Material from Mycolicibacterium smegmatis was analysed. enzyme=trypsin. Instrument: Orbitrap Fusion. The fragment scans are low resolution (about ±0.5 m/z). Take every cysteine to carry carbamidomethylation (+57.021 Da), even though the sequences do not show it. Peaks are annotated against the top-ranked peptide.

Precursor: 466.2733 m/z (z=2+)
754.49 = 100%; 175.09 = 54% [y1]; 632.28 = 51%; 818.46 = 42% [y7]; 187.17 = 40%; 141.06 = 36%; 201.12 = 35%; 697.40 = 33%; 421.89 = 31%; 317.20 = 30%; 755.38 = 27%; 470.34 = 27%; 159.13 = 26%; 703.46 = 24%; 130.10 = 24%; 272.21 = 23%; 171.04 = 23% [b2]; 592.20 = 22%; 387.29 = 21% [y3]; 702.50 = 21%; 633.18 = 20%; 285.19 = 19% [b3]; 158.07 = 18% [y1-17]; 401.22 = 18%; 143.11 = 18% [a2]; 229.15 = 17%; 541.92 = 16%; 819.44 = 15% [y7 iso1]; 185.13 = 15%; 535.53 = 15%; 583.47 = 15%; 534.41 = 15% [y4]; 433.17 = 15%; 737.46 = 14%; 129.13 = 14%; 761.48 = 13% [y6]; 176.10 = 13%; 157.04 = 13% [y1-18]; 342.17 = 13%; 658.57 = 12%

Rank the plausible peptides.
IGNLM[Oxidation]LVR
Probability correct: 99%

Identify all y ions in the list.
y1, y3, y4, y6 and y7.

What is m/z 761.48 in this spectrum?
You are looking at y6 at m/z 761.48, which corresponds to the last 6 residues (NLMLVR), charge 1+.

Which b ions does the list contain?
b2 and b3.

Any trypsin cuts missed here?
Missed sites: 0.